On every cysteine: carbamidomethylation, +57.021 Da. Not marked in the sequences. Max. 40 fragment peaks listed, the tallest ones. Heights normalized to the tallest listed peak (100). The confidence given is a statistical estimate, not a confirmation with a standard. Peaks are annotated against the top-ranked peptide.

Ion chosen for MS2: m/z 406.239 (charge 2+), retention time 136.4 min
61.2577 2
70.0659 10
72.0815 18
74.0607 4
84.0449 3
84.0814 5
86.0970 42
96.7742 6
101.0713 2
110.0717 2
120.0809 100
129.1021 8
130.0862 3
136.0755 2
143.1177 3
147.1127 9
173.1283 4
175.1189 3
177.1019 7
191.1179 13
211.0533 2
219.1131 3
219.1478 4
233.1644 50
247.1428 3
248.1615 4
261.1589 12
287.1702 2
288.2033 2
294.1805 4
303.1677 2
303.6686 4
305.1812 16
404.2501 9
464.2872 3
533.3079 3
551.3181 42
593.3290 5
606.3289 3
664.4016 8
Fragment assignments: 72.08 (imm(V)), 74.06 (imm(T)), 84.08 (imm(K-NH3)), 86.10 (imm(L/I)), 120.08 (imm(F)), 129.10 (y1-H2O+), 130.09 (y1-NH3+), 147.11 (y1+), 219.15 (int(FV-CO)), 233.16 (a2+), 247.14 (int(FV)), 248.16 (y2+), 261.16 (b2+), 287.17 (y3-H2O+), 305.18 (y3+), 404.25 (y4+), 533.31 (y5-H2O+), 551.32 (y5+), 664.40 (y6+)
First choice: FLFVGTK 0.99
Monoisotopic mass: 810.4640 Da; Share of listed intensity explained: 80%; Bonds covered: 6 of 6; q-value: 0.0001; Order taken from the database: none

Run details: Recorded for this sample: organism: Synechococcus; treatment: cyanophage infection. Protease: trypsin. These are HCD spectra acquired on Q Exactive.